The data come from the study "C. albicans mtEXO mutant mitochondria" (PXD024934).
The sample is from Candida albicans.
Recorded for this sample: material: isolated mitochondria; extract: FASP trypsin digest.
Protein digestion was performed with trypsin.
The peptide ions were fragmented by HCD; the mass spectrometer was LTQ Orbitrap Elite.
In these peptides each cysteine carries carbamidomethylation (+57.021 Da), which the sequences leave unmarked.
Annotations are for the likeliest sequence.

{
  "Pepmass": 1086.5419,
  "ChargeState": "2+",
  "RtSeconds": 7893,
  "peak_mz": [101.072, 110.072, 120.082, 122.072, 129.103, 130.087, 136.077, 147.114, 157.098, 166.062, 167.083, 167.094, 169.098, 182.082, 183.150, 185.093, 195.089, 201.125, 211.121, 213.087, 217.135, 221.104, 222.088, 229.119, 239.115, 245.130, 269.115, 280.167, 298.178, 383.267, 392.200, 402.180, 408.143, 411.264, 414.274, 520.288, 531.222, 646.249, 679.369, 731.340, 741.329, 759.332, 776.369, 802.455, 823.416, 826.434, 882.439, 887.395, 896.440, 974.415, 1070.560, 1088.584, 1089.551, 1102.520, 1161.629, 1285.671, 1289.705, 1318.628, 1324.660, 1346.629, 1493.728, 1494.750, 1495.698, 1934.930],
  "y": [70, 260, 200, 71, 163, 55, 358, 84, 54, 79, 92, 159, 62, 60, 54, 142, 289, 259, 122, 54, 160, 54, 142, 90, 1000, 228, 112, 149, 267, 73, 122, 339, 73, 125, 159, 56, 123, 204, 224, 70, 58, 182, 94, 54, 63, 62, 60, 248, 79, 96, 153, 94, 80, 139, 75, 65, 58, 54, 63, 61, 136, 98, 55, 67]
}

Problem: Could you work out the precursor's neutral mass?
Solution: Neutral mass: 2171.069 Da; formula: (m/z − 1.00728) × 2.

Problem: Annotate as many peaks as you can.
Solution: 182.08 is y1 +Y; 269.12 is y2 +S; 679.37 is y6; 826.43 is y7 +F; 1070.56 is y9 +PF; 239.12 is b2 +TH; 402.18 is b3 +Y; 531.22 is b4 +E; 646.25 is b5 +D; 759.33 is b6 +L; 887.40 is b7 +Q; 974.42 is b8 +S; 1102.52 is b9 +K; 1346.63 is b11 +PF; 1493.73 is b12 +F; 221.10 is b2-H2O; 741.33 is b6-H2O; 211.12 is a2; 731.34 is a6; 157.10 is internal PS-CO; 167.08 is internal PS-H2O; 185.09 is internal PS; 201.13 is internal SL; 217.14 is internal PF-CO; 229.12 is internal DL; 245.13 is internal PF; 280.17 is internal PSL-H2O; 298.18 is internal PSL; 392.20 is internal PFF; 408.14 is internal YED; 411.26 is internal PSLL; 101.07 is immonium Q; 110.07 is immonium H; 120.08 is immonium F; 136.08 is immonium Y

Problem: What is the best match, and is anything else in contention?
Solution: THYEDLQSKPFFPSLLSY
Match probability: 99%

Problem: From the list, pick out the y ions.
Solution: y1, y2, y6, y7 and y9.

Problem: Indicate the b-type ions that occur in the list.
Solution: b2, b3, b4, b5, b6, b7, b8, b9, b11 and b12.

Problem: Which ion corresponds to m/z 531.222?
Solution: mz=531.222; ion=b4; description=the first 4 residues (THYE), charge 1+

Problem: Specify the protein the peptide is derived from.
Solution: Nucleoside diphosphate kinase (YNK1, Q5AG68), residues 49 to 66.